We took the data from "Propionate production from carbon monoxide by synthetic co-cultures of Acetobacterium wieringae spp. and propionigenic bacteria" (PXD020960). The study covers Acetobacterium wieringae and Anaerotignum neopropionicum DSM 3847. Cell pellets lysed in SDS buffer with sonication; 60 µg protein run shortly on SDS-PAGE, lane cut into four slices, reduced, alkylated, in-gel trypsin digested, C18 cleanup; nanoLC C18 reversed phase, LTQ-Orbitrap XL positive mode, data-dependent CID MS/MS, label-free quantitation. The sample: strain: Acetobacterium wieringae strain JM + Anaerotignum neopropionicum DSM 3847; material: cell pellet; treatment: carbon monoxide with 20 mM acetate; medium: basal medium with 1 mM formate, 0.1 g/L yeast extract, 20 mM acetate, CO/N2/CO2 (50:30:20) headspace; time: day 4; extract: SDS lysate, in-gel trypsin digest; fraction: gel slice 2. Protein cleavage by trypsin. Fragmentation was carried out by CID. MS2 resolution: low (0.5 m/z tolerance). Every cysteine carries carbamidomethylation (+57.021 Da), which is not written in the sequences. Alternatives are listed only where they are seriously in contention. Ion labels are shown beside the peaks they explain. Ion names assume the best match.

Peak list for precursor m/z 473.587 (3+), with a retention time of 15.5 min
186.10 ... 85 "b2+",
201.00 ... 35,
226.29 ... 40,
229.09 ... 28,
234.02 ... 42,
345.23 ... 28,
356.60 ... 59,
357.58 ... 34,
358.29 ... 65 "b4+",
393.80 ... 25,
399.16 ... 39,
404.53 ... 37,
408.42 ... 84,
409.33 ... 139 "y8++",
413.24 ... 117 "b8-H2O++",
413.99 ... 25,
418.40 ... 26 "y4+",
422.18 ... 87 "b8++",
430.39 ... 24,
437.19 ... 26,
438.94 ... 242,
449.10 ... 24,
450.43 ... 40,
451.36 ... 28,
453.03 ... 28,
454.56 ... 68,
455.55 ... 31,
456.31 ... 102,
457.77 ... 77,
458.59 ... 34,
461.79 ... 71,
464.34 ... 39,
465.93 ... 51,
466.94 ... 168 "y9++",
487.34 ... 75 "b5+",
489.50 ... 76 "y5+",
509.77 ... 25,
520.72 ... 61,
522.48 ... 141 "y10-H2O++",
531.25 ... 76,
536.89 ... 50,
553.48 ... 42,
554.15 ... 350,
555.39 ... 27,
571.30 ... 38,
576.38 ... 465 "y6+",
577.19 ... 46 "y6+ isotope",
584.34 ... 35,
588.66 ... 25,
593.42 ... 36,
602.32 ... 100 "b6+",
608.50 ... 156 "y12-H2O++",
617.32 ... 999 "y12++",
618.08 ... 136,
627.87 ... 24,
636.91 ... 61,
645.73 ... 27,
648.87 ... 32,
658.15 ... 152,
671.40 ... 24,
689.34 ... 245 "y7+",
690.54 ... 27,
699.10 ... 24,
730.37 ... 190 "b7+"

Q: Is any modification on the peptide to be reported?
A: Negative.

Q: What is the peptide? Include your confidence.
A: {"GKGDEDKLSAALSK": 0.99}

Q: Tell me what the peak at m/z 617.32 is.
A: That peak, m/z 617.32, is y12++: the last 12 residues (GDEDKLSAALSK), charge 2+.

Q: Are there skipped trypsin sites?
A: 2, namely after K2 and K7.

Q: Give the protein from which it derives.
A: Elongation factor G (fusA_1, A0A136WF04, Anaerotignum neopropionicum), residues 411 to 424.